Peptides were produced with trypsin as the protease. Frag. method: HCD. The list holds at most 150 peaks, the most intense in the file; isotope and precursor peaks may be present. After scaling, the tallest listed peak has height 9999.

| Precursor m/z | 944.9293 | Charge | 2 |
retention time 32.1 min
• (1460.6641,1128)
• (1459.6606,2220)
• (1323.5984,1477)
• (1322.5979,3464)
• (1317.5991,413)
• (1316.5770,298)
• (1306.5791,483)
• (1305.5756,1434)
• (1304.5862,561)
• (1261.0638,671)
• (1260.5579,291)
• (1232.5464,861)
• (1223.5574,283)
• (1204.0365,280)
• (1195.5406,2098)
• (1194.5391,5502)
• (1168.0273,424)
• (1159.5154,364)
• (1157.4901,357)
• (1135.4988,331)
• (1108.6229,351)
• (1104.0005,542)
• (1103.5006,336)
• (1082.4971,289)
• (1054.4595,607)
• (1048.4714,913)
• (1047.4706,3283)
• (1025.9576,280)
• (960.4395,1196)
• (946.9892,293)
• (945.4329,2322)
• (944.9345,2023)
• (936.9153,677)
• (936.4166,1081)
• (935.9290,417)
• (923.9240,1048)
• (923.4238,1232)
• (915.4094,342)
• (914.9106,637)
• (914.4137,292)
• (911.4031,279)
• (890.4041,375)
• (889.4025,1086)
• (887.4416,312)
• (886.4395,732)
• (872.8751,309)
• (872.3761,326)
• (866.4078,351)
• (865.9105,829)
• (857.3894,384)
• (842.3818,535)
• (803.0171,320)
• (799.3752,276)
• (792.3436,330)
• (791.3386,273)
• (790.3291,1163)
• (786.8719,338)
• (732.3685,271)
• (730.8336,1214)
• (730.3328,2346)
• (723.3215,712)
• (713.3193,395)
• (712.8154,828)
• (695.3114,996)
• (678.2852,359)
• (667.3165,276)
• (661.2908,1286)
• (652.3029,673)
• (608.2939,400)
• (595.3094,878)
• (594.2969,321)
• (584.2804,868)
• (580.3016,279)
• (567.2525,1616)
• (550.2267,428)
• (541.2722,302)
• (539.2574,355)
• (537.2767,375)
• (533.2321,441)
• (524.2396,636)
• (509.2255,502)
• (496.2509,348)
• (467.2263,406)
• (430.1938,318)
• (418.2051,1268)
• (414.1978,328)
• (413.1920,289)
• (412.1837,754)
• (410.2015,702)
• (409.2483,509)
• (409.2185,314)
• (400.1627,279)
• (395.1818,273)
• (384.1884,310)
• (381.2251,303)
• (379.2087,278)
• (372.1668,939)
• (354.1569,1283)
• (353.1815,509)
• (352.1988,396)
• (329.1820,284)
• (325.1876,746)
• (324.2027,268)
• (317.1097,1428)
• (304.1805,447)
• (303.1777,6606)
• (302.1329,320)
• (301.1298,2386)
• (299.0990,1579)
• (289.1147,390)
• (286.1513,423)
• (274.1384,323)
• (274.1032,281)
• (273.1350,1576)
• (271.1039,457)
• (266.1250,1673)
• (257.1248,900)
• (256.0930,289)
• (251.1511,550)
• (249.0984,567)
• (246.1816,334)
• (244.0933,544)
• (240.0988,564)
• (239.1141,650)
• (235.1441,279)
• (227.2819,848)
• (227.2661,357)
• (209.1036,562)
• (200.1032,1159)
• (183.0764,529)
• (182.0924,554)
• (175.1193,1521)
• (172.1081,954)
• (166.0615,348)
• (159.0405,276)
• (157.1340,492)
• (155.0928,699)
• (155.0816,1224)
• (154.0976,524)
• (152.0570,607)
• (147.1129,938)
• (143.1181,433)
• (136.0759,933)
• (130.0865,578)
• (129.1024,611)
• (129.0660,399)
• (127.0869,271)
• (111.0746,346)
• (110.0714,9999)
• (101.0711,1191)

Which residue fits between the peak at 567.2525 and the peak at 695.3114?
A residue mass of 128.0586, that of glutamine (Q), matches the observed gap of 128.0589.

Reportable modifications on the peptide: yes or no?
Yes, the peptide has carbamylation on the N-terminus.

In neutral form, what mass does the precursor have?
By the relation M = (m/z − 1.00728) × 2, M is 1887.844 Da.

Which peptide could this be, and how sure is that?
1. (carb)-DGTIHQFSAVEQDDQR (confidence 0.85)

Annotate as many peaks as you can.
175.1193 [y(1)], 303.1777 [y(2)], 418.2051 [y(3)], 533.2321 [y(4)], 661.2908 [y(5)], 790.3291 [y(6)], 889.4025 [y(7)], 960.4395 [y(8)], 1047.4706 [y(9)], 524.2396 [y(9)^2], 1194.5391 [y(10)], 1322.5979 [y(11)], 1459.6606 [y(12)], 730.3328 [y(12)^2], 786.8719 [y(13)^2], 865.9105 [y(15)^2], 159.0405 [b(1)], 317.1097 [b(3)], 430.1938 [b(4)], 567.2525 [b(5)], 695.3114 [b(6)], 842.3818 [b(7)], 286.1513 [y(2)-17], 872.3761 [y(7)-17], 1304.5862 [y(11)-18], 1305.5756 [y(11)-17], 857.3894 [y(15)-17^2], 299.0990 [b(3)-18], 412.1837 [b(4)-18], 678.2852 [b(6)-17], 911.4031 [b(8)-18], 1082.4971 [b(10)-17], 289.1147 [a(3)], 539.2574 [a(5)], 667.3165 [a(6)], 935.9290 [precursor-18^2], 936.4166 [precursor-17^2], 244.0933 [internal QD], 251.1511 [internal IH], 266.1250 [internal HQ], 352.1988 [internal TIH], 379.2087 [internal IHQ], 409.2185 [internal GTIH], 413.1920 [internal HQF], 101.0711 [imm. Q], 110.0714 [imm. H], 111.0746 [imm. H+i], 304.1805 [y(2)+i], 730.8336 [y(12)^2+i], 791.3386 [y(6)+i], 866.4078 [y(15)^2+i], 890.4041 [y(7)+i], 936.9153 [precursor-17^2+i], 1048.4714 [y(9)+i], 1195.5406 [y(10)+i], 1306.5791 [y(11)-17+i], 1323.5984 [y(11)+i], 1460.6641 [y(12)+i]